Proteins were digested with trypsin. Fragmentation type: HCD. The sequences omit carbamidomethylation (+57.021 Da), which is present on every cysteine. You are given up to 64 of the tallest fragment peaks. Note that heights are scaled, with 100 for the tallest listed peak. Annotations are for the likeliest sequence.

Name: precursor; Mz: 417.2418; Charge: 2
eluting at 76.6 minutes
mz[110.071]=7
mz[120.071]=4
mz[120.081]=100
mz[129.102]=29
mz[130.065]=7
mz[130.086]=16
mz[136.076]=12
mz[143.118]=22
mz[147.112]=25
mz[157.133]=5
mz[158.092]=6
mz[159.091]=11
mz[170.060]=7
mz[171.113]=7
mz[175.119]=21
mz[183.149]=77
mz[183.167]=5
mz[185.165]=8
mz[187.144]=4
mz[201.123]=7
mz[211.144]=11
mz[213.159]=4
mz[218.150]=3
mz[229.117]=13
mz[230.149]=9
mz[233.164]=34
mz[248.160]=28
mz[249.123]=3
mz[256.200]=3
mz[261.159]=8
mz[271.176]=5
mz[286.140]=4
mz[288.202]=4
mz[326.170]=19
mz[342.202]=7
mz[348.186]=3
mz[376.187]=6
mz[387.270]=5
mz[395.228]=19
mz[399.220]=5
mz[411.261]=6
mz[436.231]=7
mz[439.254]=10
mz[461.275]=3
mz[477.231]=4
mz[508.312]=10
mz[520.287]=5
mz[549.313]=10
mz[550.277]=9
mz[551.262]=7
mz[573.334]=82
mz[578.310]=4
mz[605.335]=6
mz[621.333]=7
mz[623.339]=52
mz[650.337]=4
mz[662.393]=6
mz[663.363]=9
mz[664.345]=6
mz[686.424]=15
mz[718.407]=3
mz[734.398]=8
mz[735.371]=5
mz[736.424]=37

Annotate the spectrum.
147.112: y1 +K, 248.160: y2 +T, 395.228: y3 +F, 508.312: y4 +L, 623.339: y5 +D, 736.424: y6 +I, 211.144: b2 +PI, 326.170: b3 +D, 439.254: b4 +L, 129.102: y1-H2O, 130.086: y1-NH3, 230.149: y2-H2O, 718.407: y6-H2O, 183.149: a2, 411.261: a4, 201.123: ID-CO internal, 229.117: ID internal, 233.164: LF-CO internal, 249.123: FT internal, 261.159: LF internal, 342.202: IDL internal, 376.187: DLF internal, 477.231: DLFT internal, 120.081: immonium F

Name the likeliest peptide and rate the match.
PIDLFTK (confident)